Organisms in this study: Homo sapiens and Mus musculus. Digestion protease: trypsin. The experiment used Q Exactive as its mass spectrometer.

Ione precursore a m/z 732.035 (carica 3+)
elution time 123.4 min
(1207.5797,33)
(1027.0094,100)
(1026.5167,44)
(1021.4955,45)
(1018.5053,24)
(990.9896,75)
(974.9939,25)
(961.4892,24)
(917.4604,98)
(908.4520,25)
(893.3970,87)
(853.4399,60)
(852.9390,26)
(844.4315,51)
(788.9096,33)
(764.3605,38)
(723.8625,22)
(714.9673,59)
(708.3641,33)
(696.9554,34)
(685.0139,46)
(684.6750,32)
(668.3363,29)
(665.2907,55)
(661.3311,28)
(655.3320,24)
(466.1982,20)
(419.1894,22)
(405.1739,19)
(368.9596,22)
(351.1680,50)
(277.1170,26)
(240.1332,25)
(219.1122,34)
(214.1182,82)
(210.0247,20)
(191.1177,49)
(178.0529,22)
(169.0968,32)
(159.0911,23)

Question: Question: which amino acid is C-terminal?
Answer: Lysine (K).

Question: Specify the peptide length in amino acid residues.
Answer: The peptide is 19 residues long.

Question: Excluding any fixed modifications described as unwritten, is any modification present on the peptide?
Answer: No, there is none to report.

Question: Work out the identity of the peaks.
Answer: 351.1680 y3 +CTK, 466.1982 y4 +D, 665.2907 y6 +AQ, 764.3605 y7 +V, 893.3970 y8 +E, 1021.4955 y9 +K, 1207.5797 y10 +W, 668.3363 y11(2+) +K, 788.9096 y13(2+) +LQ, 852.9390 y14(2+) +Q, 917.4604 y15(2+) +E, 990.9896 y16(2+) +F, 1026.5167 y17(2+) +A, 684.6750 y17(3+), 214.1182 b3 +AAA, 723.8625 y12-NH3(2+), 844.4315 y14-NH3(2+), 908.4520 y15-H2O(2+), 191.1177 int AF-CO, 219.1122 int AF, 277.1170 int FE, 405.1739 int FEQ, 419.1894 int AAFE, 159.0911 imm(W), 685.0139 y17(3+) M+1, 1027.0094 y17(2+) M+1

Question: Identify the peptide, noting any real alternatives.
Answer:
1. AAAFEQLQKWKEVAQDCTK 99%